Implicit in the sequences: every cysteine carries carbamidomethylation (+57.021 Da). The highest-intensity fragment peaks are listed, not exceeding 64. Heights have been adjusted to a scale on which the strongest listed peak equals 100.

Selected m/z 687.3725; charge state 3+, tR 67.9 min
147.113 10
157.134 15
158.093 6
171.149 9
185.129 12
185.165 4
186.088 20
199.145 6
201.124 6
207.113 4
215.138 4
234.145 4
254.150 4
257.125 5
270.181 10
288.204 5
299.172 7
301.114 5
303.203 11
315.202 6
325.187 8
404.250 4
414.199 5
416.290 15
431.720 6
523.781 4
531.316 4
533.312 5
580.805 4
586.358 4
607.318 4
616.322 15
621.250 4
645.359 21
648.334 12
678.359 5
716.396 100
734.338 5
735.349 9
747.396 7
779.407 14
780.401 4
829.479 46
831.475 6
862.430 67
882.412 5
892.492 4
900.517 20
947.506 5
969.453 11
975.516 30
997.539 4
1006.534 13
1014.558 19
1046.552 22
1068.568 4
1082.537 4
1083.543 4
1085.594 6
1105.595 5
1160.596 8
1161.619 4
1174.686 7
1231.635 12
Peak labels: 147.113 y1 +K, 303.203 y3 +GV, 416.290 y4 +L, 531.316 y5 +D, 645.359 y6 +N, 716.396 y7 +A, 829.479 y8 +I, 900.517 y9 +A, 1014.558 y10 +N, 1085.594 y11 +A, 533.312 b5, 648.334 b6 +D, 862.430 b8 +VD, 431.720 b8²⁺, 975.516 b9 +I, 1046.552 b10 +A, 523.781 b10²⁺, 1160.596 b11 +N, 580.805 b11²⁺, 1231.635 b12 +A, 616.322 b12²⁺, 997.539 y10-NH3, 1068.568 y11-NH3, 607.318 b12-H2O²⁺, 158.093 internal AN-CO, 186.088 internal AN, 257.125 internal ANA, 270.181 internal LGV, 299.172 internal IAN, 301.114 internal AND, 414.199 internal DIAN
Call: KLAGYDVDIANAIANDLGVK (high)
Formula: C91H150N24O30; Calculated mass: 2059.0950 Da; Mass error: +0.3 ppm; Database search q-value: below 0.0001; Order not fixed by the main ion series: K1-Y5, V7-D8, G18-V19
Probably co-isolated: ALMETEGMIISFTDDGISK (3+, m/z 686.67): 185.129 b2, 234.145 y2, 404.250 y4, 735.349 y7, 882.412 y8, 969.453 y9, 1082.537 y10

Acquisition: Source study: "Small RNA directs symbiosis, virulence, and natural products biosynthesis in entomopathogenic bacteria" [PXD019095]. The sample analysed here came from Photorhabdus laumondii. Digestion of the proteins employed trypsin. Acquisition was done on Q Exactive.